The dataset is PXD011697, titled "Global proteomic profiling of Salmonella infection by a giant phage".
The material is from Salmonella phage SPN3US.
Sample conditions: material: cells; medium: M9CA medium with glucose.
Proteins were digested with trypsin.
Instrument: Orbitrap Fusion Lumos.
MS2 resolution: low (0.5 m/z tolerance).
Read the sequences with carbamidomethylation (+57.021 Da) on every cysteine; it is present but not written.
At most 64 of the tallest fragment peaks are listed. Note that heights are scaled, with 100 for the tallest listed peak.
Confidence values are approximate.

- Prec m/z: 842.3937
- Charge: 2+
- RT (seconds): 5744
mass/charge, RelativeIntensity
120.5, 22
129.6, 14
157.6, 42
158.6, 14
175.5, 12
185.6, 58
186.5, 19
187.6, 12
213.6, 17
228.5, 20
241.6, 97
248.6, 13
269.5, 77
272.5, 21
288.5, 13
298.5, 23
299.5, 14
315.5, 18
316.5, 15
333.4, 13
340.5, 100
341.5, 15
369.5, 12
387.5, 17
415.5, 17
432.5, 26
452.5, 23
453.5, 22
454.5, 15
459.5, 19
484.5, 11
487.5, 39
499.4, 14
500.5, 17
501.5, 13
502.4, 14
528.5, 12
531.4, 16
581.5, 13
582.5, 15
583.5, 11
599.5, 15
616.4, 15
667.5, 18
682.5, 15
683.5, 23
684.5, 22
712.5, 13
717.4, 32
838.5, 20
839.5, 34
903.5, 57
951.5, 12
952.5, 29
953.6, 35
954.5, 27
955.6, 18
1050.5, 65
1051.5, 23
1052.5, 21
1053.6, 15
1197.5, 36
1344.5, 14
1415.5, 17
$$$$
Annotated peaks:
  340.5 b3
  241.6 a2
  269.5 b2
  1050.5 y9
  903.5 y8
  487.5 b4
  1197.5 y10
  717.4 y6
  432.5 y3
  1051.5 y9 iso1
  452.5 y8^2+
  272.5 y2
  838.5 b7
  459.5 a4
  531.4 y4
  599.5 y10^2+
  616.4 b5-H2O
  175.5 y1
Interpretation: [+26.0157]-EIAFFFGEGEVCPR
Match confidence: good
Calculated monoisotopic mass: 1682.7763 Da | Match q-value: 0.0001 | Measured neutral mass: 1682.773 Da